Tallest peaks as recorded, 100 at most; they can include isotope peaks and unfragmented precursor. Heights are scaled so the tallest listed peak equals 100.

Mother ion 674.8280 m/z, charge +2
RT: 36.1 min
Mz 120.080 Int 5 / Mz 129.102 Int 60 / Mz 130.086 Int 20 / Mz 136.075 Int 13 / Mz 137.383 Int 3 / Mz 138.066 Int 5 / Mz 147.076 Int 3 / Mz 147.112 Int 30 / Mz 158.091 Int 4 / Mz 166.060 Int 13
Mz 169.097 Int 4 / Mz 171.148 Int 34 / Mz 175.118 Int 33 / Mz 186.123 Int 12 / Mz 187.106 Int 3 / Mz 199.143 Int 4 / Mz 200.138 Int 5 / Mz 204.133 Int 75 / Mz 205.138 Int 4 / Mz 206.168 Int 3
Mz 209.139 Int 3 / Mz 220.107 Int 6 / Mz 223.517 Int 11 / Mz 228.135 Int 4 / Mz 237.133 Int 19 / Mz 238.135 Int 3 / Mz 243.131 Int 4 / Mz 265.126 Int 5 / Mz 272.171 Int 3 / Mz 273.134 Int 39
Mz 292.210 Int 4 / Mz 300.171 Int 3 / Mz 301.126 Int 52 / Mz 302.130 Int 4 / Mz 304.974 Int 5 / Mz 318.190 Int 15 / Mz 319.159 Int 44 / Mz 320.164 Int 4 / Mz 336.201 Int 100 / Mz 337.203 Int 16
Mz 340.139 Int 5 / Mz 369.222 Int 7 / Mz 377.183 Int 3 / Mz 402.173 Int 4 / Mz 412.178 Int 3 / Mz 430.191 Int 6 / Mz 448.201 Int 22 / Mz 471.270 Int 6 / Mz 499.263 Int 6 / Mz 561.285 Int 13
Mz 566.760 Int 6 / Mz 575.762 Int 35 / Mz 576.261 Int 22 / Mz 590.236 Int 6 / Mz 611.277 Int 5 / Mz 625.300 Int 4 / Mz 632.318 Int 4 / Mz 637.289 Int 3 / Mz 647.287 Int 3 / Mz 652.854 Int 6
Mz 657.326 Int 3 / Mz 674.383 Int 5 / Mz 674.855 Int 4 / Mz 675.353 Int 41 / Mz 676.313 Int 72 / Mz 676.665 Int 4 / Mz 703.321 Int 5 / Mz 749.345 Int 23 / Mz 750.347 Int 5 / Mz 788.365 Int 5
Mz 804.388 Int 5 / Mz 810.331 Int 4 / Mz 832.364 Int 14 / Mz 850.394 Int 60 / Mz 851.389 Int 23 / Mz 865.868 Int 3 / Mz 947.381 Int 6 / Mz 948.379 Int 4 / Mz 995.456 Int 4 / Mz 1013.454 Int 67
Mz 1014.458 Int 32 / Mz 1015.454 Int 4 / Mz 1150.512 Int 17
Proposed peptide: VVHYTGMLEDGK [0.99]
Modified residues: none
Elemental formula: C59H93N15O19S
Calculated monoisotopic mass: 1347.6493 Da
Cleavages seen: 11 of 11
Protein match: Peptidyl-prolyl cis-trans isomerase FKBP1A (Fkbp1a, P26883)
Peptide ends: one end was not made by the enzyme
Identified fragments: y1 +K (147.112), y2 +G (204.133), y3 +D (319.159), y4 +E (448.201), y5 +L (561.285), y7 +GM (749.345), y8 +T (850.394), y9 +Y (1013.454), y10 +H (1150.512), y10²⁺ (575.762), y11²⁺ +V (625.300), b2 +VV (199.143), b3 +H (336.201), b4 +Y (499.263), b6 +TG (657.326), b7 +M (788.365), y1-H2O (129.102), y1-NH3 (130.086), y2-H2O (186.123), y2-NH3 (187.106), y4-H2O (430.191), y10-H2O²⁺ (566.760), b3-H2O (318.190), a2 (171.148), a4 (471.270), internal VH-CO (209.139), internal VH (237.133), internal LE (243.131), internal HY-CO (273.134), internal HY (301.126), internal HYT (402.173), imm. Y (136.075), y2+i (205.138), internal VH+i (238.135), internal HY+i (302.130), y3+i (320.164), b3+i (337.203), y10²⁺+i (576.261), y7+i (750.347), y8+i (851.389), y9+i (1014.458), y9+2i (1015.454)

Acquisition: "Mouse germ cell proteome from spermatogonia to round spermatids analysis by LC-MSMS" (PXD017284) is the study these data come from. The analysed material came from Mus musculus. Sample conditions: material: male germ cells; fraction: fraction 2. Proteins were cut into peptides with trypsin. Acquired on Q Exactive HF with HCD.